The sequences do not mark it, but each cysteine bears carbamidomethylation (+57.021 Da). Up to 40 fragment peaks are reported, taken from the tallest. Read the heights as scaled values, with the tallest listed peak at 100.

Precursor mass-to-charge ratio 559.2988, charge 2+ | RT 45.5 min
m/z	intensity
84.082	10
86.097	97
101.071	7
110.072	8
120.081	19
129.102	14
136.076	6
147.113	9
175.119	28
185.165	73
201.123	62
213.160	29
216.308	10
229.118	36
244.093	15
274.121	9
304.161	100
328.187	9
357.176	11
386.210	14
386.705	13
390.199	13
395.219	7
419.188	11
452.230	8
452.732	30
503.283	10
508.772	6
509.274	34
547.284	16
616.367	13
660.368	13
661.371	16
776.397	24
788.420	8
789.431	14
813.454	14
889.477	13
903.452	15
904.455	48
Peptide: DLLCLLNEK
Chance of being right: 99%
Alternative assignments: none found
Modified residues: only the fixed ones
Theoretical neutral mass: 1116.5849 Da
Mass error: -1.7 ppm
Matched intensity: 35%
Source protein: Coiled-coil protein (QR46_1836, A0A132NVP5)
Protein positions: 1082-1090
Taxon: Giardia duodenalis
Order not fixed by the main ion series: D1-L2, N7-E8
Fragment assignments: 84.082 [imm K-NH3], 86.097 [imm L/I], 129.102 [y1-H2O], 147.113 [y1], 201.123 [a2], 229.118 [b2], 357.176 [int(LNE)], 390.199 [y3], 503.283 [y4], 616.367 [y5], 776.397 [y6], 889.477 [y7]

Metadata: Organism(s): Giardia duodenalis assemblage B. Recorded for this sample: strain: WBC6; material: trophozoites; genotype: wild type (untransfected); medium: modified TYI-S-33. Proteolysis was carried out with trypsin. Which instrument and fragmentation? Q Exactive HF and HCD.